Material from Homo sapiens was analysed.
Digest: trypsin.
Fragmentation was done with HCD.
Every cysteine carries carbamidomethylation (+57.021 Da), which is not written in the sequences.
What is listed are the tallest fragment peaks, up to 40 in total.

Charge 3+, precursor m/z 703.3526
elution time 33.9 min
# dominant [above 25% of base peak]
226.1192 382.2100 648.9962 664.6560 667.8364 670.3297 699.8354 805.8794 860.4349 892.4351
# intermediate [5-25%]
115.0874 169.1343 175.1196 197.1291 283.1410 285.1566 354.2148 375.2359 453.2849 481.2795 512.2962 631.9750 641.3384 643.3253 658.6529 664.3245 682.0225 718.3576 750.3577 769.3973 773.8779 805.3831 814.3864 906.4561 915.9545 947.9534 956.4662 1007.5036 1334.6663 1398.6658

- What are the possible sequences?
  {"VPQGVQTPFM(+15.99)THQEHSIR": "99%"}

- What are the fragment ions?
  y1 = 175.12, y3 = 375.24, y4 = 512.30, y5 = 641.34, y6 = 769.40, y7 = 906.46, y8 = 1007.50, y11 = 1398.67, y11++ = 699.84, y12++ = 750.36, y13++ = 814.39, y15++ = 892.44, y16++ = 956.47, b2 = 197.13, b4 = 382.21, b5 = 481.28, b12++ = 670.33, y11-CH4SO = 1334.67, y11-CH4SO++ = 667.84, y12-CH4SO++ = 718.36, y13-H2O++ = 805.38, y13-NH3++ = 805.88, y15-CH4SO++ = 860.43, y16-NH3++ = 947.95, a2 = 169.13, a4 = 354.21, a5 = 453.28, prec-CH4SO+++ = 682.02, internal PQ = 226.12, internal PQG = 283.14, internal QGV = 285.16

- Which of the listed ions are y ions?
  y1, y3, y4, y5, y6, y7, y8, y11, y12, y13, y15 and y16.

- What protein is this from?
  Lysine-specific demethylase 9 (RSBN1, Q5VWQ0), residues 329 to 346.

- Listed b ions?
  b2, b4, b5 and b12.